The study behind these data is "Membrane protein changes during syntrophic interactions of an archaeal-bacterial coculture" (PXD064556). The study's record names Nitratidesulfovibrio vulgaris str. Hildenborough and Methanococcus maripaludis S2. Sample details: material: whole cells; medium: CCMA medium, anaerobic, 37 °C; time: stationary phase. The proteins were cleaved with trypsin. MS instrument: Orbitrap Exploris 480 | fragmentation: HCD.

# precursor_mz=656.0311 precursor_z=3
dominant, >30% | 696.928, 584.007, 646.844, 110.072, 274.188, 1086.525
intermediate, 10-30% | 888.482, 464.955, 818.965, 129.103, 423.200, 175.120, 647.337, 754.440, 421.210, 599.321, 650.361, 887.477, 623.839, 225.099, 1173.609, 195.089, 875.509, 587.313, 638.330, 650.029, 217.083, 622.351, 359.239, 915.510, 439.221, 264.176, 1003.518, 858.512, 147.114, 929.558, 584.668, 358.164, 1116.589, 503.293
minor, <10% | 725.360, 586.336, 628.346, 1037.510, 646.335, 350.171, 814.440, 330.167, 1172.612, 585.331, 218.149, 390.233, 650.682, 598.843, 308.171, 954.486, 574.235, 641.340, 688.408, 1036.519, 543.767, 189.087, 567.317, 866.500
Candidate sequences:
- TDLEDPKKVNLADRPVR (90%)
Modified residues: none
Molecular formula: C84H144N26O28
Monoisotopic mass: 1965.0643 Da
Matched intensity: 39%
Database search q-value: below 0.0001
Protein: DSBA-like thioredoxin domain protein (DVU_0034, Q72G27)
Location: 76-92
Precursor neutral mass: 1965.071 Da
Stretches of unproven order: P6-D13, R14-P15
Assigned peaks:
696.928  y12++
584.007  y15+++
274.188  y2
818.965  y14++
175.120  y1
754.440  y13++
650.361  p-NH3+++
887.477  b16-H2O++
875.509  y15++
650.029  p-H2O+++
217.083  b2
622.351  y16+++
264.176  y4++
358.164  int(DLE)
330.167  b3
574.235  b5
688.408  y12-NH3++
189.087  a2
866.500  y15-H2O++